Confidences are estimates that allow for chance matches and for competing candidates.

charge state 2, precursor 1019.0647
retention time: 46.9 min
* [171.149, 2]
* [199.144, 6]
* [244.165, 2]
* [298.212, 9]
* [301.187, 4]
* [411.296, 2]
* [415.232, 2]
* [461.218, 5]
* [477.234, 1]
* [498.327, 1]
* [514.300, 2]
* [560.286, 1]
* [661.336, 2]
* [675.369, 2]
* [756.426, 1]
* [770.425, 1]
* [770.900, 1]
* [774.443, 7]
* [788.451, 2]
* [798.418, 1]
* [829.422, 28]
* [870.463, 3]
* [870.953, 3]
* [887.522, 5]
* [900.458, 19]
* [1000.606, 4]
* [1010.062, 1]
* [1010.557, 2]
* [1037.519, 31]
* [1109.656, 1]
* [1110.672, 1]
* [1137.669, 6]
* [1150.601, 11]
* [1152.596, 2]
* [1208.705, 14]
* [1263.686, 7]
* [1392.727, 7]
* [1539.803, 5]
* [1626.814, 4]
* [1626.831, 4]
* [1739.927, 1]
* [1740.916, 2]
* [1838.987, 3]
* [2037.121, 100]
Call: VVVLSFELLHAPATVC(+57.02)GPK
Estimated confidence: very high
Precursor mass error: +1.0 ppm | Share of listed intensity explained: 92% | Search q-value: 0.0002 | Measured neutral mass: 2036.115 Da | Residues the ladder does not order: P12-A13, P18-K19
What each peak is: 2037.121: p, 1037.519: y10, 829.422: y8, 900.458: y9, 1208.705: b11, 1150.601: y11, 298.212: b3, 774.443: b7, 1392.727: y13, 1263.686: y12, 1137.669: b10, 199.144: b2, 461.218: y4, 887.522: b8, 1539.803: y14, 1626.831: y15, 1000.606: b9, 301.187: y3, 1838.987: y17, 870.463: y16++, 1010.557: p-NH3++, 244.165: y2, 411.296: b4, 171.149: a2, 661.336: y6, 1739.927: y16, 756.426: b7-H2O, 1010.062: p-H2O++, 498.327: b5, 477.234: int LSFE, 560.286: y5

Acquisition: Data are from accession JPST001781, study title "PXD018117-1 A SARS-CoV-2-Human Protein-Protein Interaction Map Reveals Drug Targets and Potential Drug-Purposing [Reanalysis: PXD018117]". The sample was digested using trypsin. The mass spectrometer used for acquisition was Q Exactive Plus.